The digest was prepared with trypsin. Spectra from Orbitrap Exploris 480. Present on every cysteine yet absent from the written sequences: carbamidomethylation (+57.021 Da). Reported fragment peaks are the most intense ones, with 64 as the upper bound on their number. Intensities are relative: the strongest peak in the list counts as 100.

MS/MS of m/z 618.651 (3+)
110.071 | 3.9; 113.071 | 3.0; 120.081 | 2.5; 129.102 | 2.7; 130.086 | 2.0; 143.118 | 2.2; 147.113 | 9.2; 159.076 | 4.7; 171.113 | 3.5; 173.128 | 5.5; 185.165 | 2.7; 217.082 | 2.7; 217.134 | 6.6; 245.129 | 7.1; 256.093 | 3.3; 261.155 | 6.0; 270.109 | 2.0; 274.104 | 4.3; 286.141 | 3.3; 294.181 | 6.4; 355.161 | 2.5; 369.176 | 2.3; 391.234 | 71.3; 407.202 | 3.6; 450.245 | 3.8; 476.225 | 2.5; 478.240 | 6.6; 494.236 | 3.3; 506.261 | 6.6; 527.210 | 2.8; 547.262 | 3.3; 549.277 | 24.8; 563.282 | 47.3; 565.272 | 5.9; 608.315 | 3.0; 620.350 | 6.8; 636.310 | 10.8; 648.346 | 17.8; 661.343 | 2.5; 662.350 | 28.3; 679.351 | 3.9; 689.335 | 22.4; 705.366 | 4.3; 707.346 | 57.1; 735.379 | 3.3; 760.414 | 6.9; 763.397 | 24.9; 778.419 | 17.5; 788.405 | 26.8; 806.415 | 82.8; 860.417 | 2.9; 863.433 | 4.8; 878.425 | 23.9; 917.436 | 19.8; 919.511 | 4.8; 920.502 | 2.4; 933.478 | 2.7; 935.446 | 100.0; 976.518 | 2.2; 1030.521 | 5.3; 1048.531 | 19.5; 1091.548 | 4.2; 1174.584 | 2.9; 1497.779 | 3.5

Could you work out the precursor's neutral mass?
Computed: 1852.931 Da. Method: (m/z − 1.00728) × 3.

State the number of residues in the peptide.
Residues: 19.

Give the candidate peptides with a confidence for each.
GTPTHAAAVIGDTVGDPFK
Match probability: 0.99
Alternatives: none close

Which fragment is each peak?
mz,ion
110.071,H immonium
120.081,F immonium
129.102,y1-H2O
130.086,y1-NH3
143.118,int(AV-CO)
147.113,y1
159.076,b2
171.113,int(AV)
217.082,int(DT)
217.134,int(PF-CO)
245.129,int(PF)
256.093,int(GDT-H2O)
270.109,int(GDP)
274.104,int(GDT)
286.141,int(IGD)
294.181,y2
369.176,int(VGDP)
391.234,y3
407.202,int(PTHA)
476.225,b5-H2O
478.240,int(PTHAA)
494.236,b5
506.261,y4
547.262,b6-H2O
549.277,int(PTHAAA)
563.282,y5
565.272,b6
608.315,a7
636.310,b7
662.350,y6
679.351,a8
689.335,b8-H2O
707.346,b8
763.397,y7
778.419,a9
788.405,b9-H2O
806.415,b9
860.417,y8-H2O
878.425,y8
917.436,y9-H2O
935.446,y9
976.518,b11
1030.521,y10-H2O
1048.531,y10
1091.548,b12
1174.584,b13-H2O
1497.779,y15

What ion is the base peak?
The peak at m/z 935.446 is assigned to y9, which represents the last 9 residues (GDTVGDPFK), charge 1+.

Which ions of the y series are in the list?
y1, y2, y3, y4, y5, y6, y7, y8, y9, y10 and y15.